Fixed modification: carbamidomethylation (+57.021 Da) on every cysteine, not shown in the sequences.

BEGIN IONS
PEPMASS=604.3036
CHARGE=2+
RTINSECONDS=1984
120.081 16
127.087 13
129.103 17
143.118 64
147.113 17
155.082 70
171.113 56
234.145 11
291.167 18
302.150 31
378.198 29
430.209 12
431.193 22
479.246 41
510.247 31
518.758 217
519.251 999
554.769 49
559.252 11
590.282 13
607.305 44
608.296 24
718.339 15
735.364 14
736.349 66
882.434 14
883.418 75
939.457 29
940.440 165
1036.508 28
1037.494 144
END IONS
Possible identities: {"VAPGFQ[Deamidated]QTSGSK": "likely", "VAPGFQQ[Deamidated]TSGSK": "unlikely"}
Same sequence; the site is what is uncertain.
Measured neutral mass: 1206.593 Da
Explained peaks for the first candidate: {"y(1)": 147.113, "y(2)": 234.145, "y(3)": 291.167, "y(4)": 378.198, "y(5)": 479.246, "y(6)": 607.305, "y(7)": 736.349, "y(8)": 883.418, "y(9)": 940.440, "y(10)": 1037.494, "y(10)^2+": 519.251, "y(11)^2+": 554.769, "b(2)": 171.113, "y(1)-18": 129.103, "y(6)-17": 590.282, "y(7)-18": 718.339, "y(10)-18^2+": 510.247, "a(2)": 143.118, "int(PG-28)": 127.087, "int(PG)": 155.082, "int(PGF)": 302.150, "int(PGFQ[Deamidated])": 431.193, "int(PGFQ[Deamidated]Q)": 559.252, "F immonium": 120.081}

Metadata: The sample under study is from Homo sapiens. The protease here was trypsin. Fragmentation: HCD.